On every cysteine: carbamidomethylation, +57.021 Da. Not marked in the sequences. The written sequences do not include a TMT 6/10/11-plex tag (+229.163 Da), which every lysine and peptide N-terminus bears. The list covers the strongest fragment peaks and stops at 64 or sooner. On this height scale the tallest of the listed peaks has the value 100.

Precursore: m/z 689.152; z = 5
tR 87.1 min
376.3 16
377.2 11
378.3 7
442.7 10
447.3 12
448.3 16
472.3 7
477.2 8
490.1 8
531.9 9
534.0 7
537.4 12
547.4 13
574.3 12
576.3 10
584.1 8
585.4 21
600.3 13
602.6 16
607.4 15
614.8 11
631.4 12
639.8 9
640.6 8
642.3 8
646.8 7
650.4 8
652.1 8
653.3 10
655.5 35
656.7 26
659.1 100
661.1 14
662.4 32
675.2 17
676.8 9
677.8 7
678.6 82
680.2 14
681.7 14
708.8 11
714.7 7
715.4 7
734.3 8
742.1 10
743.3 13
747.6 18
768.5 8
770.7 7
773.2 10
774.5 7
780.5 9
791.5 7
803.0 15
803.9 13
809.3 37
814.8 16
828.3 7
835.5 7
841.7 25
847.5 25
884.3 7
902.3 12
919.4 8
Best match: LEITSENGEKS(ph)DDGTQDLLHFPTK
Match probability: 0.45
Also possible: LEITS(ph)ENGEKSDDGTQDLLHFPTK, 0.20; LEIT(ph)SENGEKSDDGTQDLLHFPTK, 0.15; LEITSENGEKSDDGT(ph)QDLLHFPTK, 0.15
Localization is not certain.
What each peak is under the best match: y1 +K 376.3; y3 +PT 574.3; b2 +LE 472.3; b3 +I 585.4; b10^2 780.5

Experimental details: Sample: Homo sapiens. Sample conditions: strain: HEK293T; material: cells; extract: phosphopeptide enrichment (Fe-NTA); fraction: 6. Cleavage enzyme: trypsin. The instrument in this experiment was Orbitrap Fusion Lumos; ions were fragmented by CID. Fragment masses are of low resolution, good to about 0.5 m/z.